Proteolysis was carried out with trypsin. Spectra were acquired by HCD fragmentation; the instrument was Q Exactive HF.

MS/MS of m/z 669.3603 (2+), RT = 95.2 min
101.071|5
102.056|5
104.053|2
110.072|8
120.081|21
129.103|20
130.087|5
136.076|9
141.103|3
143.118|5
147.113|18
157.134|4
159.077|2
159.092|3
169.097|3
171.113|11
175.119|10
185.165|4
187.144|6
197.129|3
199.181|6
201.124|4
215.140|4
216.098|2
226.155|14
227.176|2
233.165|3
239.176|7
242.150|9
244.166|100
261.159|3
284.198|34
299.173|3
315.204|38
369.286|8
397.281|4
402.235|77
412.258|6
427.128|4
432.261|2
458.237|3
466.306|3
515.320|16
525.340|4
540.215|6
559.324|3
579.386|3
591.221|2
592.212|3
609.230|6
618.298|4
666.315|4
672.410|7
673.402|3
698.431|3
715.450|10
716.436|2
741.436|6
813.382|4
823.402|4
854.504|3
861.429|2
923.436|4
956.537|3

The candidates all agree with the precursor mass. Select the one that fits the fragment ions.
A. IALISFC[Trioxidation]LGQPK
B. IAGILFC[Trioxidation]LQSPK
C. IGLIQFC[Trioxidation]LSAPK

The answer is C. Matching b and y ions: 2 for A, 3 for B and 13 for C.

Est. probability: 90%
Explained peaks: 244.166 (y2), 402.235 (y4), 315.204 (y3), 284.198 (b3), 120.081 (Imm-F), 129.103 (y1-H2O), 147.113 (y1), 515.320 (y5), 226.155 (y2-H2O), 171.113 (b2), 242.150 (internal-IQ), 369.286 (a4), 672.410 (b6), 199.181 (internal-LI-CO), 540.215 (internal-IQFC[Trioxidation]), 412.258 (internal-GLIQ), 130.087 (y1-NH3), 101.071 (Imm-Q), 143.118 (a2), 525.340 (b5), 397.281 (b4), 823.402 (b7), 201.124 (internal-LS), 666.315 (y6), 923.436 (y8-H2O), 427.128 (internal-QFC[Trioxidation]), 813.382 (y7), 169.097 (internal-AP), 141.103 (internal-AP-CO), 227.176 (internal-LI), 159.077 (internal-SA)